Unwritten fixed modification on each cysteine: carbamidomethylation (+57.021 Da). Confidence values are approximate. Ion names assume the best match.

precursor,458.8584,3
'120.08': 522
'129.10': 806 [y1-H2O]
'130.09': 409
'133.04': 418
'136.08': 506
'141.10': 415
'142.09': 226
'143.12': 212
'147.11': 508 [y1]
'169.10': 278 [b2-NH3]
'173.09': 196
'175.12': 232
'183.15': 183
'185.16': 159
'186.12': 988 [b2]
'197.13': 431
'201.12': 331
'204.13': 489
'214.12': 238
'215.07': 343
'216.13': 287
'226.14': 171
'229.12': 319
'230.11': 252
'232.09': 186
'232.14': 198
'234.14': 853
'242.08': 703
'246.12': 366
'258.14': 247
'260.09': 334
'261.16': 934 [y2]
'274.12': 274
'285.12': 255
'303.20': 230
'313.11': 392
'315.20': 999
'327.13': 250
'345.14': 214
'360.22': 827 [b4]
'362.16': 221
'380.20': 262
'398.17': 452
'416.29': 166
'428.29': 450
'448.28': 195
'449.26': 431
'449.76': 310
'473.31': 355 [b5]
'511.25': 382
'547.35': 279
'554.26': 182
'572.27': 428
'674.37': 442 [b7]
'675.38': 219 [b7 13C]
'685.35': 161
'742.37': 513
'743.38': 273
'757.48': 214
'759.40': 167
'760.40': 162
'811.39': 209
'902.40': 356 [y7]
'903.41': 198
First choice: NASSISNS(ph)CINK
Conf.: fair
Alternative assignments: NASSIS(ph)NSCINK (speculative)
Observed mass: 1373.553 Da

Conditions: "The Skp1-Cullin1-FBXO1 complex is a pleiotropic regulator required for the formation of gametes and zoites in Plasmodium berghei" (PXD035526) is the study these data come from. Biological source: Plasmodium berghei anka. MS2 resolution: low (0.5 m/z tolerance).